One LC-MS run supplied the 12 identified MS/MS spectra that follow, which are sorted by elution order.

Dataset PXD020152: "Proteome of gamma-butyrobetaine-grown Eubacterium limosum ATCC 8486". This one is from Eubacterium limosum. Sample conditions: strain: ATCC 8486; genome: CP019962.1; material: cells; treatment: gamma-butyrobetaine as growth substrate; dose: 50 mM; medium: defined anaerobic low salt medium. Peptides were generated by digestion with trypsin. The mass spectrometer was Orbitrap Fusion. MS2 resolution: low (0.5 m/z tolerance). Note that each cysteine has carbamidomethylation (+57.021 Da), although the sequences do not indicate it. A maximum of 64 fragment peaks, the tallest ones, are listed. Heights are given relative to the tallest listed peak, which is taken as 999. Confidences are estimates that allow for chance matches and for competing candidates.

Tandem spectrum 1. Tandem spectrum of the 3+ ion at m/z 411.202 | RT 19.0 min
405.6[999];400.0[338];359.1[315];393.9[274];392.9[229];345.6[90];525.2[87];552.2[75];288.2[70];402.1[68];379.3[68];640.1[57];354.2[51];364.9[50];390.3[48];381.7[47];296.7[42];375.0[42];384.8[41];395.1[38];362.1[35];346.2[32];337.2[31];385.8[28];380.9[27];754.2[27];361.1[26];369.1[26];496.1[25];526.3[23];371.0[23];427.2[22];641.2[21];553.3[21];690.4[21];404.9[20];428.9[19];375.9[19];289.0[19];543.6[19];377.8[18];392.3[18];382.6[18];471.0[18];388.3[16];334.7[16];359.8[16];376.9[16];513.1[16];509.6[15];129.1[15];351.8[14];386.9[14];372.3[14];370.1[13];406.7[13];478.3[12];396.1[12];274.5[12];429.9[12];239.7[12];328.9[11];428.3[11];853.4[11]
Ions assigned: y3 +SCK at 393.9 | y4 +M at 525.2 | y5 +D at 640.1 | y6 +N at 754.2 | y7 2+ +V at 427.2 | y9 2+ +LH at 552.2 | b3 +KLH at 379.3 | b5 2+ +VN at 296.7 | b6 2+ +D at 354.2 | b3-H2O at 361.1 | b3-NH3 at 362.1 | b6-H2O 2+ or b6-NH3 2+ at 345.6 | y3 13C at 395.1 | y4 13C at 526.3 | y5 13C at 641.2
Peptide: KLHVNDMSCK
Est. probability: 0.99
Runners-up: none
Matched intensity: 24%; Bonds covered: 6 of 9

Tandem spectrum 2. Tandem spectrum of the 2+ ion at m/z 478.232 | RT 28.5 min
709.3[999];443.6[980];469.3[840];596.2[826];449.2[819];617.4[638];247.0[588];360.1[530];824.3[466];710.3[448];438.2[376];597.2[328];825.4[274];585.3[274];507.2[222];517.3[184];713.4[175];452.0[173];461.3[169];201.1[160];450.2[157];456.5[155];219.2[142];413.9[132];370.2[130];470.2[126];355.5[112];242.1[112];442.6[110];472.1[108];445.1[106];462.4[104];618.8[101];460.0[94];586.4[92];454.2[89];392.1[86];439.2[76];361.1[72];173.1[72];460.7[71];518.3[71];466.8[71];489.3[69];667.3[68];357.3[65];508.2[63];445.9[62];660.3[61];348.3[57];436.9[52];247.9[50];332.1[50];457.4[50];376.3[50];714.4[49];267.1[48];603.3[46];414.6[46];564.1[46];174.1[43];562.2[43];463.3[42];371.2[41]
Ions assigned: y4 at 392.1 | y5 +G at 449.2 | y6 +F at 596.2 | y7 +L at 709.3 | y8 +D at 824.3 | b2 +MD at 247.0 | b3 +L at 360.1 | b4 +F at 507.2 | b5 +G at 564.1 | b4-H2O at 489.3 | a2 at 219.2 | a3 at 332.1 | parent-H2O 2+ at 469.3 | b3 13C at 361.1 | y5 13C at 450.2 | b4 13C at 508.2 | y6 13C at 597.2 | y7 13C at 710.3 | y8 13C at 825.4
Peptide: MDLFGSTGK
Est. probability: 0.99
Runners-up: none
Matched intensity: 54%; Bonds covered: 5 of 8

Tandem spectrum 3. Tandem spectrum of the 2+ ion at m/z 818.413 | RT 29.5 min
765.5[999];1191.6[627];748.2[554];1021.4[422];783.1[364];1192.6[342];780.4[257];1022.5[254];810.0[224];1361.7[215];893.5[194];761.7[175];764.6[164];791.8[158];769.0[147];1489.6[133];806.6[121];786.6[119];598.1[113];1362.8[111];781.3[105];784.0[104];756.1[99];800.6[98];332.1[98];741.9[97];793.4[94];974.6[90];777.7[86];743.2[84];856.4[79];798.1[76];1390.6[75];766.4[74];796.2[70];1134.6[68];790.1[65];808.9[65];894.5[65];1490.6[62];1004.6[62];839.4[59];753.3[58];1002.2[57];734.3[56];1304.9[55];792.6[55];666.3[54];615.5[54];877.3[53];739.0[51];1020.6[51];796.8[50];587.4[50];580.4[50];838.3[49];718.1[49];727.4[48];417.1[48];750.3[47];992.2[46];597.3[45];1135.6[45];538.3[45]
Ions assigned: y4 at 538.3 | y5 +Q at 666.3 | y6 +N at 780.4 | y7 +I at 893.5 | y8 +Q at 1021.4 | y9 +I at 1134.6 | y10 +G at 1191.6 | y12 +GI at 1361.7 | b3 +NCG at 332.1 | b7 at 743.2 | b8 +I at 856.4 | b12 at 1390.6 | b13 +V at 1489.6 | y8-NH3 at 1004.6 | b6-H2O at 597.3 | b6-NH3 at 598.1 | b8-H2O at 838.3 | b8-NH3 at 839.4 | a4 at 417.1 | y6 13C at 781.3 | y7 13C at 894.5 | y8 13C at 1022.5 | y9 13C at 1135.6 | y10 13C at 1192.6 | y12 13C at 1362.8 | b13 13C at 1490.6
Peptide: NCGIGIQINQEYVK
Est. probability: 0.99
Runners-up: none
Matched intensity: 43%; Bonds covered: 11 of 13; Protein: Bh protein (B2M23_06005, A0AAC9QSU2)

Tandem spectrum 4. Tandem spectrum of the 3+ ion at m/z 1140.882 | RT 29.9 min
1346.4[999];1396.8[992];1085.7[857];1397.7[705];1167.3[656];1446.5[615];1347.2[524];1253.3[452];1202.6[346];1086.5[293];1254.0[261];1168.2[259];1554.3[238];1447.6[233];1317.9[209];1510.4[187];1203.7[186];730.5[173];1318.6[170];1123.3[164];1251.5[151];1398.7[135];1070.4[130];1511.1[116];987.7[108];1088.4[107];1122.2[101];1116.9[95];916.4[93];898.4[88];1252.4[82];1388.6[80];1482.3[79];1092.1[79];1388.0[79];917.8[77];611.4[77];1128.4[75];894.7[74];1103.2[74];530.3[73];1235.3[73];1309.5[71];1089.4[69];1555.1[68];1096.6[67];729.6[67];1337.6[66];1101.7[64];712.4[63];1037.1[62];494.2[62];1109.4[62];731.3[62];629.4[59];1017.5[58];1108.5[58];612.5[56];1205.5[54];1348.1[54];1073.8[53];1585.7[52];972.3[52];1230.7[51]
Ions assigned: y14 at 1585.7 | y16 2+ +SD at 894.7 | y18 2+ +SV at 987.7 | y19 2+ +V at 1037.1 | y20 2+ +P at 1085.7 | y21 2+ +Y at 1167.3 | y22 2+ +A at 1202.6 | y23 2+ +T at 1253.3 | y24 2+ +E at 1317.9 | y25 2+ +G at 1346.4 | y26 2+ +T at 1396.8 | y27 2+ +V at 1446.5 | y29 2+ +GA at 1510.4 | y33 3+ at 1122.2 | b7 at 530.3 | b8 +V at 629.4 | b9 +T at 730.5 | b11 +GE at 916.4 | b12 +T at 1017.5 | b13 +A at 1088.4 | b14 +Y at 1251.5 | b9-H2O at 712.4 | b11-H2O at 898.4 | b13-H2O at 1070.4 | b13 13C at 1089.4 | b14 13C at 1252.4
Peptide: GGEASGAVTGETAYPVSVSDDLGNNVEIEKEPTK
Est. probability: 0.90
Runners-up: none
Matched intensity: 58%; Bonds covered: 14 of 33; Protein: ABC transporter substrate-binding protein (B2M23_11460, A0AAC9QUW3)

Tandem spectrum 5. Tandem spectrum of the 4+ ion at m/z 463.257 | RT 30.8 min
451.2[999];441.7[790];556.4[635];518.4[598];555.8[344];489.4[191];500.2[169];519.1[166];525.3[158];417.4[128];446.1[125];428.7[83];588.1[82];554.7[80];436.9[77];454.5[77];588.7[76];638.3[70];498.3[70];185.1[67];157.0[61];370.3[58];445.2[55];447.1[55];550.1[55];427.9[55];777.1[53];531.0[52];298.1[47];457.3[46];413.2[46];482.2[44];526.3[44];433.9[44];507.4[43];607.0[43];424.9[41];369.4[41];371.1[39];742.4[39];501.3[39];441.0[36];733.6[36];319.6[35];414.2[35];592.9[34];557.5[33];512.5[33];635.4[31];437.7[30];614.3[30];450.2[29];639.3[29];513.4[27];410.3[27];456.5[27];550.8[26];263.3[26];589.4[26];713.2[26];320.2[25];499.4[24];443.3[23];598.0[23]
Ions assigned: y5 at 525.3 | y12 3+ at 451.2 | y14 3+ +SD at 518.4 | y15 3+ +I at 556.4 | b2 +SP at 185.1 | b3 +I at 298.1 | b5 +SD at 500.2 | b6 +N at 614.3 | b7 +K at 742.4 | b8 2+ +I at 428.7 | y13 3+ or y9-H2O 2+ at 489.4 | b5 13C at 501.3 | y5 13C at 526.3
Peptide: SPISDNKIEEVIGHAIK
Est. probability: 0.99
Runners-up: none
Matched intensity: 47%; Bonds covered: 7 of 16

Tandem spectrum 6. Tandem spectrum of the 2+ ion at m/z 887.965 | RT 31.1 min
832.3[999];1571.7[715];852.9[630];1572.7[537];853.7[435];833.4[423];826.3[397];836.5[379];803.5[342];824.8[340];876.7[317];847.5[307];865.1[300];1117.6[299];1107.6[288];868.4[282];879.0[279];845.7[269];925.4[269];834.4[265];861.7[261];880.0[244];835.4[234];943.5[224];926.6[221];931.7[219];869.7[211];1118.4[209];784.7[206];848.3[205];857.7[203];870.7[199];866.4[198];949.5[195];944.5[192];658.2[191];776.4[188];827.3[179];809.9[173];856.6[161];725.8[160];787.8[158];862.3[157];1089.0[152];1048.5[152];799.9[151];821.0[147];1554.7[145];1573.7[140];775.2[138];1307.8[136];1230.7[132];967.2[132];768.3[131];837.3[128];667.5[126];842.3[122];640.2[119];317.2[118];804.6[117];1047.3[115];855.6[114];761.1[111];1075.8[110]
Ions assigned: y3 +IGK at 317.2 | y8 at 775.2 | y9 +G at 832.3 | y10 +V at 931.7 | y12 +DA at 1117.6 | y13 +L at 1230.7 | y16 2+ +TDQ at 787.8 | b6 at 658.2 | b9 +DAV at 943.5 | b16 at 1571.7 | b6-H2O at 640.2 | b8-H2O at 826.3 | b9-H2O at 925.4 | b16-NH3 at 1554.7 | parent-H2O 2+ at 879.0 | y9 13C at 833.4 | b16 13C at 1572.7
Peptide: SITDQLDAVGNTTAAIGK
Est. probability: 0.90
Runners-up: none
Matched intensity: 35%; Bonds covered: 8 of 17

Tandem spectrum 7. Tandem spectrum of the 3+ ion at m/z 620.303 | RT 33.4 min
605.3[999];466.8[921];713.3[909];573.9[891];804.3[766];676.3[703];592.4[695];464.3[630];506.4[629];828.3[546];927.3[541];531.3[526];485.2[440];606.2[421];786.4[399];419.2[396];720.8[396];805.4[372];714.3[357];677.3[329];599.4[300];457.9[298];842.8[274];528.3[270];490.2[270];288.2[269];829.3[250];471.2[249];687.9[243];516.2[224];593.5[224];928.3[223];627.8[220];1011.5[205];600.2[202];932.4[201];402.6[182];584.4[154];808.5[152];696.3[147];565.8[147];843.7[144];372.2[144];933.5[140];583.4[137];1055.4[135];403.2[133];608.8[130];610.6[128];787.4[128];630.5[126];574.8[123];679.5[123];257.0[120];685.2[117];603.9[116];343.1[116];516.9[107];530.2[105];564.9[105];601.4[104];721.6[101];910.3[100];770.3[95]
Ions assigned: y2 +LR at 288.2 | y3 +M at 419.2 | y4 +A at 490.2 | y5 +D at 605.3 | y6 +A at 676.3 | y7 +Q at 804.3 | y7 2+ at 402.6 | y8 +Q at 932.4 | y8 2+ at 466.8 | y9 2+ +V at 516.2 | y10 2+ +D at 573.9 | y11 2+ +L at 630.5 | y12 2+ +D at 687.9 | y14 2+ +QI at 808.5 | b3 +NEQ at 372.2 | b4 +I at 485.2 | b6 +DL at 713.3 | b7 +D at 828.3 | b8 +V at 927.3 | b8 2+ at 464.3 | b9 +Q at 1055.4 | b9 2+ at 528.3 | b10 2+ +Q at 592.4 | b11 2+ +A at 627.8 | b12 2+ +D at 685.2 | b13 2+ +A at 720.8 | b14 2+ +M at 786.4 | b15 2+ +L at 842.8 | b10-H2O 2+ at 583.4 | y5 13C at 606.2 | y6 13C at 677.3 | b6 13C at 714.3 | y7 13C at 805.4 | b7 13C at 829.3 | b8 13C at 928.3 | y8 13C at 933.5
Peptide: NEQIDLDVQQADAMLR
Est. probability: 0.99
Runners-up: none
Matched intensity: 74%; Bonds covered: 14 of 15

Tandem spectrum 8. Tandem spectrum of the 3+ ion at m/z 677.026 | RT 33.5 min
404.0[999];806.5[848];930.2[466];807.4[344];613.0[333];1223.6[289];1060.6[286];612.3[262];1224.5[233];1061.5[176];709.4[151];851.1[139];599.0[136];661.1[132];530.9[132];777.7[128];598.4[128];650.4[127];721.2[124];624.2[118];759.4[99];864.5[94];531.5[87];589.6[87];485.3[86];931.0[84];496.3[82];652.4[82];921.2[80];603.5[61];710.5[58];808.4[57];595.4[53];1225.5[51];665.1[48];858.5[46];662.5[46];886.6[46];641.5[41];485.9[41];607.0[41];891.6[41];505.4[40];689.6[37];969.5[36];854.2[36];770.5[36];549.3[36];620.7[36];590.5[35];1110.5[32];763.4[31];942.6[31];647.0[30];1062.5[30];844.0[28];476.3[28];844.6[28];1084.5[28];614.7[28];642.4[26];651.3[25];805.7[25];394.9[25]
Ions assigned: y5 at 505.4 | y6 +F at 652.4 | y7 +G at 709.4 | y8 +P at 806.5 | y8 2+ at 404.0 | y9 +Y at 969.5 | y9 2+ at 485.3 | y10 +D at 1084.5 | y11 2+ +K at 607.0 | y13 2+ +VE at 721.2 | y14 2+ +I at 777.7 | y15 2+ +F at 851.1 | y16 2+ +A at 886.6 | y17 2+ +S at 930.2 | b5 at 476.3 | b6 +I at 589.6 | b10 at 1060.6 | b10 2+ at 530.9 | b11 +Y at 1223.6 | b11 2+ at 612.3 | b12 2+ +P at 661.1 | b13 2+ +G at 689.6 | b17 2+ at 891.6 | b6 13C at 590.5 | y7 13C at 710.5 | y8 13C at 807.4 | b10 13C at 1061.5 | b11 13C at 1224.5
Peptide: GISAFIVEKDYPGFSIGTK
Est. probability: 0.99
Runners-up: none
Matched intensity: 70%; Bonds covered: 13 of 18; Protein: Acyl-CoA dehydrogenase (B2M23_01180, A0AAC9W1U1)

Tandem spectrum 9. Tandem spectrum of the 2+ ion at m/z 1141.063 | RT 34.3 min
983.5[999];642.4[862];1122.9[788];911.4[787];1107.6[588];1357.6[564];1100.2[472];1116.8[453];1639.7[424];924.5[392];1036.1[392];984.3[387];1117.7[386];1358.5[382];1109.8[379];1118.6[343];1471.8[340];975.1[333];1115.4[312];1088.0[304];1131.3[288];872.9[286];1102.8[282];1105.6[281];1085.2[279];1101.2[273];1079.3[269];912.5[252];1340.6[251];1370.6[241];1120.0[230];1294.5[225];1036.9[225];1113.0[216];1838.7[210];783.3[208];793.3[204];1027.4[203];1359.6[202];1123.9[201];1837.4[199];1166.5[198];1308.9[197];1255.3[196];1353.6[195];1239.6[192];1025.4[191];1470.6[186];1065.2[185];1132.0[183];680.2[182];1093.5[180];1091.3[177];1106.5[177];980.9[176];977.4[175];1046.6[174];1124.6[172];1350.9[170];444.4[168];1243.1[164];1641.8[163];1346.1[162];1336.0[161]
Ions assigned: y4 at 444.4 | y6 +PT at 642.4 | y9 +PGD at 911.4 | y10 +N at 1025.4 | y13 +AM(+15.99)N at 1357.6 | y14 +I at 1470.6 | y19 2+ at 983.5 | b8 at 924.5 | b12 at 1370.6 | b15 +PGD at 1639.7 | y13-NH3 at 1340.6 | b6-H2O at 680.2 | b7-H2O at 793.3 | b9-H2O at 977.4 | b11-NH3 at 1239.6 | b12-NH3 at 1353.6 | a7 at 783.3 | parent-H2O 2+ at 1132.0 | y9 13C at 912.5 | y13 13C at 1358.5
Peptide: EWPEVGLIAM(+15.99)NNPGDPTPSLK
Est. probability: 0.90
Runners-up: none
Matched intensity: 37%; Bonds covered: 7 of 20; Protein: Propanediol dehydratase (pduC, A0AAC9QSZ4)

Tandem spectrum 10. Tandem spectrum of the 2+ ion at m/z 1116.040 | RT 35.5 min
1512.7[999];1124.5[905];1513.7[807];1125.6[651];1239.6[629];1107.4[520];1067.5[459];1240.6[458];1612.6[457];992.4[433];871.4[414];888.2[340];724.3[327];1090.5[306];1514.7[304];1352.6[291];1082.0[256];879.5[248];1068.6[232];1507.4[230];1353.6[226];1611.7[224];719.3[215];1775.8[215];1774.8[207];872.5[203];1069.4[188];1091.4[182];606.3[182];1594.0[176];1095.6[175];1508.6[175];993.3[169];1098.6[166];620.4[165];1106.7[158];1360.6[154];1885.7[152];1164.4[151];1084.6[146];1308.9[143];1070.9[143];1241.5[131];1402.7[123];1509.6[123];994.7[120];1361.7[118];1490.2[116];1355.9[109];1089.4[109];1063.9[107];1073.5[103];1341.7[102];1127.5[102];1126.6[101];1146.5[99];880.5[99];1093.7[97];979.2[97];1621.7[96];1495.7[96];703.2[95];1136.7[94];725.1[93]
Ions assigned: y6 at 724.3 | y7 +F at 871.4 | y9 +PV at 1067.5 | y10 +G at 1124.5 | y11 +D at 1239.6 | y11 2+ at 620.4 | y12 +L at 1352.6 | y13 +C at 1512.7 | y14 +V at 1611.7 | y15 +Y at 1774.8 | y15 2+ at 888.2 | b6 at 719.3 | b7 +C at 879.5 | b8 +L at 992.4 | b10 +DG at 1164.4 | b12 +PV at 1360.6 | b14 +FN at 1621.7 | b16 +YT at 1885.7 | b9-H2O at 1089.4 | b10-H2O at 1146.5 | y6 13C at 725.1 | y7 13C at 872.5 | b7 13C at 880.5 | b8 13C at 993.3 | y9 13C at 1068.6 | y10 13C at 1125.6 | y11 13C at 1240.6 | y12 13C at 1353.6 | b12 13C at 1361.7 | y13 13C at 1513.7 | y15 13C at 1775.8
Peptide: IDEVYVCLDGPVFNYTQAK
Est. probability: 0.99
Runners-up: none
Matched intensity: 64%; Bonds covered: 11 of 18

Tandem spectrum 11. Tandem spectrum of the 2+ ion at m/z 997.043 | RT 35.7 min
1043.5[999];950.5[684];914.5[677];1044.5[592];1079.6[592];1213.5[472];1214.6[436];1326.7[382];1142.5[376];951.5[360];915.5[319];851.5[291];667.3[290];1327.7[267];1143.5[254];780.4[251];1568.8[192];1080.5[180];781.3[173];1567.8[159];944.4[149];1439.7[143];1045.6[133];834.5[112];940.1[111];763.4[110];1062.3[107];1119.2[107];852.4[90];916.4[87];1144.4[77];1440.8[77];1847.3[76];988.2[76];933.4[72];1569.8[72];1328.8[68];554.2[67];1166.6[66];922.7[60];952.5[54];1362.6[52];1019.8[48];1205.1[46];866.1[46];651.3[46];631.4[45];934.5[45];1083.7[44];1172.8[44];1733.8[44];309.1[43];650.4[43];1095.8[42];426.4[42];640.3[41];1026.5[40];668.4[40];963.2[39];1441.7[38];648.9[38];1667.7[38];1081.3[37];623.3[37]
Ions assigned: y6 at 631.4 | y8 +PW at 914.5 | y9 +E at 1043.5 | y10 +V at 1142.5 | y11 +A at 1213.5 | y12 +I at 1326.7 | y13 +I at 1439.7 | y14 +Q at 1567.8 | y17 2+ +PDV at 940.1 | b5 at 554.2 | b6 +I at 667.3 | b7 +I at 780.4 | b8 +A at 851.5 | b9 +V at 950.5 | b10 +E at 1079.6 | b12 +PW at 1362.6 | b16 at 1733.8 | y9-NH3 at 1026.5 | b3-H2O at 309.1 | b7-NH3 at 763.4 | b9-NH3 at 933.4 | b10-NH3 at 1062.3 | parent-H2O 2+ at 988.2 | b6 13C at 668.4 | b8 13C at 852.4 | y8 13C at 915.5 | b9-NH3 13C at 934.5 | b9 13C at 951.5 | y9 13C at 1044.5 | b10 13C at 1080.5 | y10 13C at 1143.5 | y11 13C at 1214.6 | y12 13C at 1327.7 | y13 13C at 1440.8 | y14 13C at 1568.8
Peptide: NPDVQIIAVEPWGSQVLK
Est. probability: 0.99
Runners-up: none
Matched intensity: 82%; Bonds covered: 10 of 17; Protein: Cysteine synthase (B2M23_03850, A0AAC9QSC8)

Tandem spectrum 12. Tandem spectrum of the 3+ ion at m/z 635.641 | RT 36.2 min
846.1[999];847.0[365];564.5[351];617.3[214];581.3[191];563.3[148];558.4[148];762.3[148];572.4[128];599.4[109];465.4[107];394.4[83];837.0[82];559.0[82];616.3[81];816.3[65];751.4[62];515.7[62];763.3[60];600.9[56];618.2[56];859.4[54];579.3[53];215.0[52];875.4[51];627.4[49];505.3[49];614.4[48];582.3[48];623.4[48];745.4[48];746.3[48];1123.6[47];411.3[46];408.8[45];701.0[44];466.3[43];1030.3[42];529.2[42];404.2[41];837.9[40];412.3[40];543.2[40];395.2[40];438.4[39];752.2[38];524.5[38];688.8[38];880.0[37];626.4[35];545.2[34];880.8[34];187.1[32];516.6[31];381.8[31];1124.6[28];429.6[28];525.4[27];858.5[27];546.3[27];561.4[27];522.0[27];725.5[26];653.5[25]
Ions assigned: y3 +QEK at 404.2 | y4 +T at 505.3 | y6 +QE at 762.3 | y7 +L at 875.4 | y9 2+ +QI at 559.0 | y11 2+ +LM(+15.99) at 688.8 | y14 2+ +PGC at 846.1 | b2 +DV at 215.0 | b5 +PGC at 529.2 | b9 at 1030.3 | b9 2+ at 515.7 | b10 2+ +L at 572.4 | b13 2+ +QET at 751.4 | b15 2+ +QE at 880.0 | y5-H2O at 616.3 | y5-NH3 at 617.3 | y14-H2O 2+ at 837.0 | b10-H2O 2+ at 563.3 | a2 at 187.1 | y5-NH3 13C at 618.2 | y6 13C at 763.3
Peptide: DVPGCLM(+15.99)QILQETQEK
Est. probability: 0.90
Runners-up: none
Matched intensity: 47%; Bonds covered: 8 of 15